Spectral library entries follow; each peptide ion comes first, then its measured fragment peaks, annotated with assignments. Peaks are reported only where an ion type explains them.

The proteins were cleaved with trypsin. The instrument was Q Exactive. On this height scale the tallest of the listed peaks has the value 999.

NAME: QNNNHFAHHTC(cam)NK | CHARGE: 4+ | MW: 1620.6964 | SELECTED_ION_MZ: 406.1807
# m/e, Height, annotation
120.081, 500, immonium F
129.102, 999, y1-H2O
130.086, 381, y1-NH3
147.113, 327, y1
225.098, 176, b2-H2O
226.082, 329, b2-NH3
261.156, 434, y2
321.145, 359, y5-H2O++
330.150, 642, y5++
339.141, 151, b3-H2O
356.172, 259, HFA internal
398.680, 310, y6++
421.187, 485, y3
425.191, 174, y7-H2O++
453.184, 357, b4-H2O
493.232, 164, HFAH internal
507.733, 211, y8++
513.187, 202, HTC(cam)N internal
522.234, 941, y4
590.244, 214, b5-H2O
591.224, 188, b5-NH3
641.284, 297, y5-H2O
659.294, 498, y5
809.332, 161, b7-NH3
Confidence: confident, 99%

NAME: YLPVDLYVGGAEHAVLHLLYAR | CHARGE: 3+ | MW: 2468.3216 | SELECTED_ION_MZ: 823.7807
# m/e, Height, annotation
110.072, 277, immonium H
136.076, 999, immonium Y
175.119, 178, y1
249.160, 336, a2
277.155, 103, b2
312.155, 345, PVD internal
425.240, 110, LPVD internal
522.302, 54, y4
588.303, 99, b5
731.731, 67, y20+++
732.067, 129, y20+++ 13C
753.912, 52, y14++
754.414, 80, y14++ 13C
772.447, 51, y6
803.445, 62, y15++
803.947, 83, y15++ 13C
884.976, 67, y16++
885.478, 139, y16++ 13C
885.527, 87, y7
941.518, 52, y17++
942.019, 87, y17++ 13C
984.597, 111, y8
999.030, 101, y18++
999.536, 150, y18++ 13C
1097.093, 58, y20++
1506.817, 48, y14
Confidence: confident, 99%

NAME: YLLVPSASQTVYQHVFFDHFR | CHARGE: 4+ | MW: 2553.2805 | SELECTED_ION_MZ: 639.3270
# m/e, Height, annotation
101.071, 64, immonium Q
110.072, 232, immonium H
120.081, 121, immonium F
136.076, 999, immonium Y
157.097, 80, PS-CO internal
167.081, 68, PS-H2O internal
175.119, 81, y1
185.092, 82, PS internal
185.165, 122, LV-CO internal
213.160, 37, LV internal
216.098, 32, SQ internal
227.175, 38, LL internal
238.119, 59, PSA-H2O internal
249.160, 550, a2
256.129, 52, PSA internal
277.155, 490, b2
292.129, 33, YQ internal
390.239, 215, b3
459.246, 222, y3
489.308, 36, b4
552.772, 35, y8++
574.272, 35, y4
689.334, 97, y17+++
698.333, 34, y10++
721.343, 37, y5
798.391, 65, y12++
868.410, 181, y6
905.934, 34, y14++
906.438, 45, y14++ 13C
967.478, 117, y7
984.971, 69, y16++
1033.497, 41, y17++
1033.999, 79, y17++ 13C
1104.537, 86, y8
1395.663, 56, y10
Confidence: confident, 99%

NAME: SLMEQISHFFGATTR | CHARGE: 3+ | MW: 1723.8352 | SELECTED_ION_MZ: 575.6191
# m/e, Height, annotation
101.071, 67, immonium Q
102.055, 20, immonium E
104.053, 140, immonium M
110.072, 192, immonium H
120.081, 135, immonium F
129.066, 35, GA internal
158.092, 33, y1-NH3
173.129, 999, a2
175.119, 110, y1
197.103, 17, SH-CO internal
201.123, 196, b2
207.088, 20, SH-H2O internal
225.098, 99, SH internal
233.095, 59, ME-CO internal
240.098, 61, EQ-H2O internal
257.140, 24, HF-CO internal
258.108, 69, EQ internal
259.140, 19, y2-NH3
261.090, 87, ME internal
285.134, 24, HF internal
338.182, 182, ISH internal
372.167, 40, SHF internal
377.215, 25, y3
389.149, 123, MEQ internal
448.251, 17, y4
468.738, 50, y8++
505.273, 111, y5
512.254, 28, y9++
568.796, 21, y10++
623.819, 33, y11-H2O++
624.313, 48, y11-NH3++
632.825, 27, y11++
652.342, 159, y6
688.342, 35, y12-H2O++
697.347, 64, y12++
762.867, 188, y13++
799.410, 161, y7
936.469, 83, y8
1023.501, 154, y9
1136.586, 48, y10
Confidence: confident, 99%

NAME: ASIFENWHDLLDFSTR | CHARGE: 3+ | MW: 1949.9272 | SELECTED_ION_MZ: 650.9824
# m/e, Height, annotation
110.072, 443, immonium H
120.081, 999, immonium F
131.082, 97, a2
158.093, 60, y1-NH3
159.076, 159, b2
159.092, 137, immonium W
175.119, 146, y1
254.150, 92, b3-H2O
363.199, 60, y3
391.161, 60, FEN internal
510.267, 400, y4
625.295, 217, y5
738.377, 69, y6
766.861, 63, y12++
840.395, 222, y13++
851.462, 103, y7
896.938, 58, y14++
966.490, 136, y8
1103.547, 70, y9
Confidence: confident, 99%